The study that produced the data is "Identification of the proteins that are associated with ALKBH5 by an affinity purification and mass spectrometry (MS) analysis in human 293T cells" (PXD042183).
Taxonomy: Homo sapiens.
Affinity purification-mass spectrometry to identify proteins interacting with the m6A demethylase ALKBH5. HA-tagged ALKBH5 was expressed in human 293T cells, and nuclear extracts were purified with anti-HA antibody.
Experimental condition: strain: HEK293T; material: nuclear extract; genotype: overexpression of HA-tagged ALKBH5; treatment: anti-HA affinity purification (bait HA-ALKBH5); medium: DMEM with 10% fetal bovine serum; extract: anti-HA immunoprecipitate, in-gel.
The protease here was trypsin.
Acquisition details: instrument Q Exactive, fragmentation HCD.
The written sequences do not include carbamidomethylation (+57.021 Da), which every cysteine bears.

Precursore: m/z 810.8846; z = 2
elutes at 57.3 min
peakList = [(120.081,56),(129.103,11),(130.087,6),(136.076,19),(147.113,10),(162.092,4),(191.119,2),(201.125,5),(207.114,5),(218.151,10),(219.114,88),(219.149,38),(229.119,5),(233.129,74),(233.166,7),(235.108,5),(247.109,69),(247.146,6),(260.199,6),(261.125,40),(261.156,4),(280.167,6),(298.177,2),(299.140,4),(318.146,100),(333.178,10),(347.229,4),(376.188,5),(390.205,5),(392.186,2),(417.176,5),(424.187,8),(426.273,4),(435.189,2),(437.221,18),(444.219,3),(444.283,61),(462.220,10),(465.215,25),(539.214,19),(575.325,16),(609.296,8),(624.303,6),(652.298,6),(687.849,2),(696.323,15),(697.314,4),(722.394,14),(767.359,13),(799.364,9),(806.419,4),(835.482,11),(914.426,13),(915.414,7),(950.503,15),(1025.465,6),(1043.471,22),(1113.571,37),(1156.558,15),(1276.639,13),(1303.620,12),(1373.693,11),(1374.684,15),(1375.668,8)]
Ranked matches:
  (+26)-GYAFIEFASFEDAK [strong]
Precursor mass error: +2.4 ppm; Cleavages seen: 12 of 13; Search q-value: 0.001; From protein: Nucleolin (NCL, P19338); Position in protein: 524-537; Species: Homo sapiens; Stretches of unproven order: G1-Y2
Peak assignments: [(147.113, "y1"), (218.151, "y2"), (333.178, "y3"), (462.220, "y4"), (609.296, "y5"), (696.323, "y6"), (767.359, "y7"), (914.426, "y8"), (1043.471, "y9"), (1156.558, "y10"), (1303.620, "y11"), (247.109, "b2"), (318.146, "b3"), (465.215, "b4"), (129.103, "y1-H2O"), (130.087, "y1-NH3"), (201.125, "y2-NH3"), (1025.465, "y9-H2O"), (219.114, "a2"), (437.221, "a4"), (207.114, "internal YA-CO"), (235.108, "internal YA"), (390.205, "internal FIE"), (435.189, "internal EFAS"), (120.081, "imm. F"), (136.076, "imm. Y")]